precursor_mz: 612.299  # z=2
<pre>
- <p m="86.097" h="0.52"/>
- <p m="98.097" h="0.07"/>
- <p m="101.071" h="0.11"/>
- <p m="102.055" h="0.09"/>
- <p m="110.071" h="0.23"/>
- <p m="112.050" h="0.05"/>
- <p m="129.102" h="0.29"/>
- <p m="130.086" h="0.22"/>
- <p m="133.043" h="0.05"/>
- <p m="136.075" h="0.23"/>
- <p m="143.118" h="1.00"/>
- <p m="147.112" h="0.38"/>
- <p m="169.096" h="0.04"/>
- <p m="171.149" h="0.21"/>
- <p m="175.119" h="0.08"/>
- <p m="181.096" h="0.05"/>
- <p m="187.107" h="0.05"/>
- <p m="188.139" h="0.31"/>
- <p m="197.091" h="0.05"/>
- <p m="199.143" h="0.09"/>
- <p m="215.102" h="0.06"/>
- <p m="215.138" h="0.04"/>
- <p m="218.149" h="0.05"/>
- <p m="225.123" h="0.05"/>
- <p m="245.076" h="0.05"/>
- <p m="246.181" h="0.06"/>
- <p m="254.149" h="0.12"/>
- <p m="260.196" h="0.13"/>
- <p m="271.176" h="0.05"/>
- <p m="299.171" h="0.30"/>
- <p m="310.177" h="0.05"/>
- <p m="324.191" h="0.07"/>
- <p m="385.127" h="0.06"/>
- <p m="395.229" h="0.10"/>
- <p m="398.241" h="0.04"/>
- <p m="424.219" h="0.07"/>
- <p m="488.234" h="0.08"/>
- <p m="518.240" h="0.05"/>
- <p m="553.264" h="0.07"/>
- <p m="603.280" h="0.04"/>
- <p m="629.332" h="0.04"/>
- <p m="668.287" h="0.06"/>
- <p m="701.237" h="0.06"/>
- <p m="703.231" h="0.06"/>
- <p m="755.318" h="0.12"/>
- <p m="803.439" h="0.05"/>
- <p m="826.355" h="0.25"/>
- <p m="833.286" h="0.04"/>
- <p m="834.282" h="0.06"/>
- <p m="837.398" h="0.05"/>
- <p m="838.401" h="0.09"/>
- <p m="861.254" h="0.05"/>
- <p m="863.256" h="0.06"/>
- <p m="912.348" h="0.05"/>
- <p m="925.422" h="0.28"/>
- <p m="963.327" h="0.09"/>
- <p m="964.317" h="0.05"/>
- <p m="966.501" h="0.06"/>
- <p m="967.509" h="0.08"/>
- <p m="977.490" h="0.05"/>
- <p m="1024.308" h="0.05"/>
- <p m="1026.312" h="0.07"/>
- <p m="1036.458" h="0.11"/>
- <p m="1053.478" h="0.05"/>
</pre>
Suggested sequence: [Carbamidomethyl]-LQVASDENYK (90%)
Mods: carbamidomethylation on the N-terminus; Formula: C52H82N14O20; Monoisotopic mass: 1222.5830 Da; Share of listed intensity explained: 58%; Backbone bonds with an ion: 9 of 9; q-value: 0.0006; Protein's organism: Mus musculus; Neutral mass: 1222.583 Da; Order taken from the database: none
What each peak is:
<pre>
- <p m="86.097" h="0.52"/> "Imm-L/I"
- <p m="98.097" h="0.07"/> "unknown"
- <p m="101.071" h="0.11"/> "Imm-Q"
- <p m="102.055" h="0.09"/> "Imm-E"
- <p m="110.071" h="0.23"/> "unknown"
- <p m="112.050" h="0.05"/> "unknown"
- <p m="129.102" h="0.29"/> "y_1-H2O"
- <p m="130.086" h="0.22"/> "y_1-NH3"
- <p m="133.043" h="0.05"/> "unknown"
- <p m="136.075" h="0.23"/> "Imm-Y"
- <p m="143.118" h="1.00"/> "a_1"
- <p m="147.112" h="0.38"/> "y_1"
- <p m="169.096" h="0.04"/> "unknown"
- <p m="171.149" h="0.21"/> "unknown"
- <p m="175.119" h="0.08"/> "unknown"
- <p m="181.096" h="0.05"/> "unknown"
- <p m="187.107" h="0.05"/> "unknown"
- <p m="188.139" h="0.31"/> "unknown"
- <p m="197.091" h="0.05"/> "unknown"
- <p m="199.143" h="0.09"/> "unknown"
- <p m="215.102" h="0.06"/> "unknown"
- <p m="215.138" h="0.04"/> "unknown"
- <p m="218.149" h="0.05"/> "unknown"
- <p m="225.123" h="0.05"/> "unknown"
- <p m="245.076" h="0.05"/> "internal DE"
- <p m="246.181" h="0.06"/> "unknown"
- <p m="254.149" h="0.12"/> "unknown"
- <p m="260.196" h="0.13"/> "unknown"
- <p m="271.176" h="0.05"/> "a_2"
- <p m="299.171" h="0.30"/> "b_2"
- <p m="310.177" h="0.05"/> "y_2"
- <p m="324.191" h="0.07"/> "unknown"
- <p m="385.127" h="0.06"/> "unknown"
- <p m="395.229" h="0.10"/> "unknown"
- <p m="398.241" h="0.04"/> "b_3"
- <p m="424.219" h="0.07"/> "y_3"
- <p m="488.234" h="0.08"/> "unknown"
- <p m="518.240" h="0.05"/> "y_9-H2O 2+"
- <p m="553.264" h="0.07"/> "y_4"
- <p m="603.280" h="0.04"/> "unknown"
- <p m="629.332" h="0.04"/> "unknown"
- <p m="668.287" h="0.06"/> "y_5"
- <p m="701.237" h="0.06"/> "unknown"
- <p m="703.231" h="0.06"/> "unknown"
- <p m="755.318" h="0.12"/> "y_6"
- <p m="803.439" h="0.05"/> "unknown"
- <p m="826.355" h="0.25"/> "y_7"
- <p m="833.286" h="0.04"/> "unknown"
- <p m="834.282" h="0.06"/> "unknown"
- <p m="837.398" h="0.05"/> "unknown"
- <p m="838.401" h="0.09"/> "unknown"
- <p m="861.254" h="0.05"/> "unknown"
- <p m="863.256" h="0.06"/> "unknown"
- <p m="912.348" h="0.05"/> "unknown"
- <p m="925.422" h="0.28"/> "y_8"
- <p m="963.327" h="0.09"/> "unknown"
- <p m="964.317" h="0.05"/> "unknown"
- <p m="966.501" h="0.06"/> "unknown"
- <p m="967.509" h="0.08"/> "unknown"
- <p m="977.490" h="0.05"/> "unknown"
- <p m="1024.308" h="0.05"/> "unknown"
- <p m="1026.312" h="0.07"/> "unknown"
- <p m="1036.458" h="0.11"/> "y_9-NH3"
- <p m="1053.478" h="0.05"/> "y_9"
</pre>

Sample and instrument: Material from Mus musculus was analysed. Sample conditions: genotype: wild type. Proteolysis: trypsin. Fragment spectra were generated by HCD and measured on Q Exactive Plus.